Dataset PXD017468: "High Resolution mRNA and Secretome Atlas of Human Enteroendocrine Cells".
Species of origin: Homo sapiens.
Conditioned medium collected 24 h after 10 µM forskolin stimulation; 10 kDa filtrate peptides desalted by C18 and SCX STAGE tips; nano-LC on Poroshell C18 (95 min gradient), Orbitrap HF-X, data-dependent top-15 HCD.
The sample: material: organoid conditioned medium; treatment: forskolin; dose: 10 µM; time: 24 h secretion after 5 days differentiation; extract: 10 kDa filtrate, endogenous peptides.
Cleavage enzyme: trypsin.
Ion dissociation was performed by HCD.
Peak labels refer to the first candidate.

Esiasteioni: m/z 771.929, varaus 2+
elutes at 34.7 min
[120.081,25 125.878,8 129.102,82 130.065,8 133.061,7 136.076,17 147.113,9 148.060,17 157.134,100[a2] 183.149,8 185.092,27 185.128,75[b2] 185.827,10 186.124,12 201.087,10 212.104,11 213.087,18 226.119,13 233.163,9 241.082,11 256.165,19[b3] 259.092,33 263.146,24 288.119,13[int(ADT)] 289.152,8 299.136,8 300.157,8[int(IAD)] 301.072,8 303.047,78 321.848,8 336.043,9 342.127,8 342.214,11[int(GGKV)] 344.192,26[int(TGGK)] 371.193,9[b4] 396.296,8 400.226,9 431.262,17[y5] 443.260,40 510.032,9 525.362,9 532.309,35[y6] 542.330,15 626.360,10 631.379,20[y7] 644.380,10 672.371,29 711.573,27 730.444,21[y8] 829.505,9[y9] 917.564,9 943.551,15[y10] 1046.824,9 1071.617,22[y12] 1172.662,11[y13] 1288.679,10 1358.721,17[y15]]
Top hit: AIADTGANVVVTGGKVA (secure)
Modified residues: none | Chemical formula: C66H115N19O23 | Theoretical neutral mass: 1541.8413 Da | Share of listed intensity explained: 39% | Backbone bonds with an ion: 10 of 16 | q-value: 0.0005 | Protein match: T-complex protein 1 subunit theta (CCT8, P50990) | Species: Homo sapiens | Neutral mass: 1541.843 Da | Residues the ladder does not order: A1-I2, G6-A7, G13-A17